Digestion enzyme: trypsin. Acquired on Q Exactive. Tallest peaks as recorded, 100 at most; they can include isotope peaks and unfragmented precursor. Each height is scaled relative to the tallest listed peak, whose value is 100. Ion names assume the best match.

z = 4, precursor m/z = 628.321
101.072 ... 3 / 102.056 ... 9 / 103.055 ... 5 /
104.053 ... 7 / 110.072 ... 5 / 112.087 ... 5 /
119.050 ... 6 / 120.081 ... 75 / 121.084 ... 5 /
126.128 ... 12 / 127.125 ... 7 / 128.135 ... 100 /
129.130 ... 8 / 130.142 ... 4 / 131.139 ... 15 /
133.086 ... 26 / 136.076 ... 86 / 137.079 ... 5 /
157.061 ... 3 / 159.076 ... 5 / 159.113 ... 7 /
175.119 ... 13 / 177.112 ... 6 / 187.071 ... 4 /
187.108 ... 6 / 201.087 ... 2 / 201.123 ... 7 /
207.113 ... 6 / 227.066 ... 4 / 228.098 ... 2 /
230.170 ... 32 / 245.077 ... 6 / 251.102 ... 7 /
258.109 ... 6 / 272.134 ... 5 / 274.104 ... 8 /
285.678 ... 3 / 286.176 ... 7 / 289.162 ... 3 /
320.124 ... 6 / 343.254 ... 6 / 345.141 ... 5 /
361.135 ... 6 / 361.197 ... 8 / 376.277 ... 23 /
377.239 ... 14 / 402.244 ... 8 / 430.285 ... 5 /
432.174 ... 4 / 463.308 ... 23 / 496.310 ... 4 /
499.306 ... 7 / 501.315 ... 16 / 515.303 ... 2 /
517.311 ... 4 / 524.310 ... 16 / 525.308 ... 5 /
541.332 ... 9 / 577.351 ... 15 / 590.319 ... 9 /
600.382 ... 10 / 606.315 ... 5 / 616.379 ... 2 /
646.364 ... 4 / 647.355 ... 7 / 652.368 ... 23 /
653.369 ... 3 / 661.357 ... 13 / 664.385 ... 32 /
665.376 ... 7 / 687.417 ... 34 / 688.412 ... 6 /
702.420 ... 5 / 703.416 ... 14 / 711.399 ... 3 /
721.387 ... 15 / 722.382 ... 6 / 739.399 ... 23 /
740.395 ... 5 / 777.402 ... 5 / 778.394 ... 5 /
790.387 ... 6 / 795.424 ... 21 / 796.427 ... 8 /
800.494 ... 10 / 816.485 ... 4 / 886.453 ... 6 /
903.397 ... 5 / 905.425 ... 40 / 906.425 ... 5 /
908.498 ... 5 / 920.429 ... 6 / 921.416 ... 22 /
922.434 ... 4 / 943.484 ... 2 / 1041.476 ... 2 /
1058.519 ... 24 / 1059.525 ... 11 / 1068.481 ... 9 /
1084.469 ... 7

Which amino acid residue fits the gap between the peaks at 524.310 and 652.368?
A difference of 128.058 is observed; it matches glutamine (Q), residue mass 128.059.

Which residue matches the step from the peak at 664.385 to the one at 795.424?
Peak-to-peak difference 131.039; matches methionine (M), residue mass 131.040.

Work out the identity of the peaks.
y1 +K(tmt) (376.277), y2 +S (463.308), y3 +N (577.351), y4 +S (664.385), y5 +M (795.424), y6 +I (908.498), b1 +(tmt)-F (377.239), b2 +F (524.310), b3 +Q (652.368), b4 +S (739.399), b6 +FG (943.484), b7 +D (1058.519), y4-NH3 (647.355), y5-NH3 (778.394), b4-H2O (721.387), a2 (496.310), a4 (711.399), internal-ADA (258.109), internal-SAD (274.104), internal-FGD (320.124), internal-SADA (345.141), internal-SSAD (361.135), immonium Q (101.072), immonium M (104.053), immonium F (120.081), intact tag (230.170), tag reporter (126.128), tag reporter (127.125), tag reporter (128.135), tag reporter (129.130), tag reporter (130.142), tag reporter (131.139), immonium F iso1 (121.084), b2 iso1 (525.308), b3 iso1 (653.369), y5 iso1 (796.427), b7 iso1 (1059.525)

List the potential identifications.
{"(tmt)-FFQSFGDLSSADAIMSNSK(tmt)": 0.99}

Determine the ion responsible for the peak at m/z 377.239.
Peak at m/z 377.239, assigned b1: the first residue (F), charge 1+.